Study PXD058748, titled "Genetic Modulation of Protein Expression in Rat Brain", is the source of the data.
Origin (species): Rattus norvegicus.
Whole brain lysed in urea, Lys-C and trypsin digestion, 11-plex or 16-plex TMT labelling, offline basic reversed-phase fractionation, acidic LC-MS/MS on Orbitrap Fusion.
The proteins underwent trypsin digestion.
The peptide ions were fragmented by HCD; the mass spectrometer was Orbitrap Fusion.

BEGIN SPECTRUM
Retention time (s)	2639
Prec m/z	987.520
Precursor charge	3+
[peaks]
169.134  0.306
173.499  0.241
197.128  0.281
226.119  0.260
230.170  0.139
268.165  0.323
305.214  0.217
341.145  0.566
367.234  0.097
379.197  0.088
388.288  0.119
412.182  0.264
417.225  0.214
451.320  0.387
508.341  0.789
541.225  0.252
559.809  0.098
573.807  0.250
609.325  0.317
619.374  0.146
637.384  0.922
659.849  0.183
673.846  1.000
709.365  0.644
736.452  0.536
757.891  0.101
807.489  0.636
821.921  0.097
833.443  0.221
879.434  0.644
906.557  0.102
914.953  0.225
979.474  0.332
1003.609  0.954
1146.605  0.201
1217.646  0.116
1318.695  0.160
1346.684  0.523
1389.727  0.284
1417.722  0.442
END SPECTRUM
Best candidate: (tmtpro)-QREDLAEAEAPQDAEPVAVEGK(tmtpro), probability 0.99
Modified residues: a TMTpro tag on the N-terminus and a TMTpro tag on K22 | Elemental formula: C114[13C]14H208N30[15N]4O45 | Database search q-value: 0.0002 | Organism: Rattus norvegicus | Measured neutral mass: 2959.538 Da
Fragment annotation:
673.846 b9++
1003.609 y7
637.384 y3
508.341 y2
879.434 b13++
709.365 b10++
807.489 y5
341.145 internal PQD
736.452 y4
1346.684 b9
1417.722 b10
451.320 y1
979.474 b15++
268.165 internal PVA
609.325 b8++
169.134 internal PV-CO
1389.727 a10
197.128 internal PV
412.182 internal APQD
226.119 internal PQ
541.225 internal PQDAE
573.807 b7++
914.953 b14++
833.443 b4
305.214 intact tag
417.225 b4++
1146.605 b7
1318.695 a9
619.374 y3-H2O
1217.646 b8
906.557 y6
757.891 b11++
367.234 internal PVAV
821.921 b12++